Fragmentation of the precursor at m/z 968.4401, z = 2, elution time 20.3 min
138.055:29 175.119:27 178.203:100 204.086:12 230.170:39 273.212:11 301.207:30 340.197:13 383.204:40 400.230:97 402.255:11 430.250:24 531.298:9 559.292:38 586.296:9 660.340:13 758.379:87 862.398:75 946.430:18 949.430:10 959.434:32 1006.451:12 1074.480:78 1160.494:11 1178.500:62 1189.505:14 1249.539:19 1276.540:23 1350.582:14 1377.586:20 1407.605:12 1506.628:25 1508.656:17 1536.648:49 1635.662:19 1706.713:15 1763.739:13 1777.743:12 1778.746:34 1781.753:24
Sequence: (+229.16)-AEETSDSGGDATGEPGAR
Confidence: near certain
Formula: C73[13C]4H123N22[15N]O35
Share of listed intensity explained: 77%
Bond coverage: 14 of 17
Protein: Transmembrane and ubiquitin-like domain-containing protein 2 (Tmub2, Q3V209)
Position in protein: 109-126
Species: Mus musculus
Precursor neutral mass: 1934.866 Da
Assignments: 175.119 y1, 400.230 y4, 586.296 y6, 758.379 y8, 1074.480 y12, 1189.505 y13, 1276.540 y14, 1377.586 y15, 1506.628 y16, 1635.662 y17, 301.207 b1, 430.250 b2, 559.292 b3, 660.340 b4, 862.398 b6, 949.430 b7, 1006.451 b8, 1178.500 b10, 1249.539 b11, 1350.582 b12, 1407.605 b13, 1536.648 b14, 383.204 y4-NH3, 1160.494 b10-H2O, 273.212 a1, 402.255 a2, 531.298 a3, 1508.656 a14, 959.434 p-H2O^2+, 230.170 tag ion

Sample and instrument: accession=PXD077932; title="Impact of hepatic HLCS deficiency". Organism of origin: Mus musculus. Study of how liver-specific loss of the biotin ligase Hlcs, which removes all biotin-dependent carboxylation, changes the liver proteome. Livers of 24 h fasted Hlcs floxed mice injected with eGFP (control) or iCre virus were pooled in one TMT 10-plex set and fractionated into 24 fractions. Sample details: run type: fraction series; material: liver; genotype: Hlcs floxed; time: 24 h fasted; tmt mix: eGFP-injected control and iCre-injected Hlcs liver knockout; fraction: 6. Protease used: trypsin. Instrument: Orbitrap Fusion Lumos, HCD.